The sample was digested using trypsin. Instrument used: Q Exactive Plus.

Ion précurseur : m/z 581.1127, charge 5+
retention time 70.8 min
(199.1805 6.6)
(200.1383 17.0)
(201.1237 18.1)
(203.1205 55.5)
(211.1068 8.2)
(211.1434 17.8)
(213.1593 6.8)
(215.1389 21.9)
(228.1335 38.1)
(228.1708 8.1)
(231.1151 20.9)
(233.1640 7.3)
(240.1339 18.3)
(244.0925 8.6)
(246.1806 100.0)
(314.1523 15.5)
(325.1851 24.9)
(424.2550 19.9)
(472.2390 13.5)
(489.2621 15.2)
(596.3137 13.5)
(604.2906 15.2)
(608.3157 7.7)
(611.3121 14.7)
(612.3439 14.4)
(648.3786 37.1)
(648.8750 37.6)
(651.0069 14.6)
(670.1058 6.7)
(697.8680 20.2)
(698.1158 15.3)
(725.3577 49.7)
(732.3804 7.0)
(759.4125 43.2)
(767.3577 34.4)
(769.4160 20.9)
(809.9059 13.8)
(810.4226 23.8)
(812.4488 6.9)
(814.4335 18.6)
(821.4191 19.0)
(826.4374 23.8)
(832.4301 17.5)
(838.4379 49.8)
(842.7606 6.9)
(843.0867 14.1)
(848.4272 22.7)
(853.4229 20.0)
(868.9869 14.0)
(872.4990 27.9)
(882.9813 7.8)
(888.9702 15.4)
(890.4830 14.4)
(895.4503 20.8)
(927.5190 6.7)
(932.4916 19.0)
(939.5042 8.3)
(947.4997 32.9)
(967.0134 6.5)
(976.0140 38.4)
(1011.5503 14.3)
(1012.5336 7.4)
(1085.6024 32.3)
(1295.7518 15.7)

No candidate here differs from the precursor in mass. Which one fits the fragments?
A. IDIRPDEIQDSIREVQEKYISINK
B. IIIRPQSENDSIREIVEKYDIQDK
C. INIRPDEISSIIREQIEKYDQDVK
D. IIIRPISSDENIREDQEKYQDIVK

Option C: INIRPDEISSIIREQIEKYDQDVK.

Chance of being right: 98%
Peak annotations: 200.1383: a2, 211.1068: b2-NH3, 228.1335: b2, 228.1708: y2-H2O, 246.1806: y2, 472.2390: y4-NH3, 489.2621: y4, 604.2906: y5, 651.0069: y16^3+, 767.3577: y6, 821.4191: b7-NH3, 832.4301: y13^2+, 838.4379: b7, 882.9813: b15^2+, 888.9702: y14^2+, 895.4503: y7, 932.4916: y15^2+, 976.0140: y16^2+